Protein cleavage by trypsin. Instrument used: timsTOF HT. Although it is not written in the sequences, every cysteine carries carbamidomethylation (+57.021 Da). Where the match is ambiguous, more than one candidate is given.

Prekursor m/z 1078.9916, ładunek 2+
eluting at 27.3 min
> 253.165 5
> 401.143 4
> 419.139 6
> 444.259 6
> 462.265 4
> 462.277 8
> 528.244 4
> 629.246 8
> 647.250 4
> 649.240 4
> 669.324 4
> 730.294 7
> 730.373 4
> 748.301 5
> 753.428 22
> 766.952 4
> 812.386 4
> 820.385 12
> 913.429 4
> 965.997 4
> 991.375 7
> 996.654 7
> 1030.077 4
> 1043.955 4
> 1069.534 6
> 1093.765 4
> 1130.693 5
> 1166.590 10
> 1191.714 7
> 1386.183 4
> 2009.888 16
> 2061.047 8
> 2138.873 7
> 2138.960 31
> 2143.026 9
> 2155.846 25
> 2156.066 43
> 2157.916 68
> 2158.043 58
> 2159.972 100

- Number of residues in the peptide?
  It has 19 residues.

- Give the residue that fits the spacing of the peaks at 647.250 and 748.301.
  gap=101.051; residue=threonine (T); residue mass=101.048

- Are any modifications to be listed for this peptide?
  Negative.

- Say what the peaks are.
  462.28,y4
753.43,y6
1069.53,y9
1166.59,y10
820.39,y14 2+
913.43,y16 2+
419.14,b4
647.25,b6
748.30,b7
991.38,b9
444.26,y4-H2O
629.25,b6-H2O
730.29,b7-H2O

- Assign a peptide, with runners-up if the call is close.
  SDESVETENPNSDYKPAFK (prob. 99%)

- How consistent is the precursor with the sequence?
  Calculated m/z: 1078.9846; error: +6.5 ppm.

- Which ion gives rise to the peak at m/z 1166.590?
  At m/z 1166.590: y10, corresponding to the last 10 residues (PNSDYKPAFK), charge 1+.

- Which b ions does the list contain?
  b4, b6, b7 and b9.

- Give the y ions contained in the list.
  y4, y6, y9, y10, y14 and y16.